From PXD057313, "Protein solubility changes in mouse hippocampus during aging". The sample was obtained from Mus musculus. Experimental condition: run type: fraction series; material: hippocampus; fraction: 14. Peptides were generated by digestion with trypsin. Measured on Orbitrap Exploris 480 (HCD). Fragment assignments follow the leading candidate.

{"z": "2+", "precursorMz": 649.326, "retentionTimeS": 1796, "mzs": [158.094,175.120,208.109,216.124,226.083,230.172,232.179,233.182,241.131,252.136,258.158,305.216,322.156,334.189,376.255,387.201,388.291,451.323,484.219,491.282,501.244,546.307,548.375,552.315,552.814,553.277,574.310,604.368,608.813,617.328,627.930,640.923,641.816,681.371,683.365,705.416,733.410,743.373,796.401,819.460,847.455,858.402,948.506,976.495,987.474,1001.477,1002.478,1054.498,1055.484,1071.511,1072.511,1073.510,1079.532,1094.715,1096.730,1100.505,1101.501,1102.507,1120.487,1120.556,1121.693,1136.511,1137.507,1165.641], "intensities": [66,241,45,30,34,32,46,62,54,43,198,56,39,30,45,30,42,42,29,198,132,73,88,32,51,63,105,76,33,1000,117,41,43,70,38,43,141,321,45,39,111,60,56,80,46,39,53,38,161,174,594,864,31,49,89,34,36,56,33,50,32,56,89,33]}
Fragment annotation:
y1 +R: 175.120
y2 +M(+15.99): 322.156
b1 +(+304.21)-A: 376.255
b2 +D: 491.282
b3 +L: 604.368
b4 +E: 733.410
b5 +N: 847.455
b6 +E: 976.495
y1-NH3: 158.094
y2-CH4SO: 258.158
y3-CH4SO: 387.201
y4-CH4SO: 501.244
y6-CH4SO: 743.373
y7-CH4SO: 858.402
a4: 705.416
a5: 819.460
a6: 948.506
parent-CH4SO²⁺: 617.328
cleaved tag: 305.216
Candidate: (+304.21)-ADLENEM(+15.99)R [0.90]
PTMs: a TMTpro tag on the N-terminus and oxidation on M7
Calculated mass: 1296.6305 Da
Explained intensity: 43%
Backbone bonds with an ion: 7 of 7
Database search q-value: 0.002
Stretches of unproven order: none